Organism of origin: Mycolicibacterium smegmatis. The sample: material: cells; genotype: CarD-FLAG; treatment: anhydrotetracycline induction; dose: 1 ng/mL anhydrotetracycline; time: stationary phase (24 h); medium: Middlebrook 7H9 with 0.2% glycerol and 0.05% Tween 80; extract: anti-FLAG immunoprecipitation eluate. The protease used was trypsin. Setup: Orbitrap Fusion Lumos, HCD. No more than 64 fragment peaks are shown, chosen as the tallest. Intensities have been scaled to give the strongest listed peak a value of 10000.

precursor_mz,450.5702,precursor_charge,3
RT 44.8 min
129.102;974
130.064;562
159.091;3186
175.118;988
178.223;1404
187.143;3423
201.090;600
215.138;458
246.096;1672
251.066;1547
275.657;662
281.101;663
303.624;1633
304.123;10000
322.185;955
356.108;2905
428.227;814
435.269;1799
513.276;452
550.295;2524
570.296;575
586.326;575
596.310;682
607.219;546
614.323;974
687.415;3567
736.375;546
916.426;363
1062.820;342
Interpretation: ERIGGTWDLFR
Match confidence: secure
Modified residues: none
Chemical formula: C61H92N18O17
Monoisotopic mass: 1348.6888 Da
Share of listed intensity explained: 28%
Bonds covered: 6 of 10
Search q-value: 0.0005
Residues whose order the peaks leave open: E1-G5
Ion assignments:
- 175.118: y1
- 322.185: y2
- 435.269: y3
- 550.295: y4
- 736.375: y5
- 513.276: b5
- 614.323: b6
- 596.310: b6-H2O
- 586.326: a6
- 159.091: Imm-W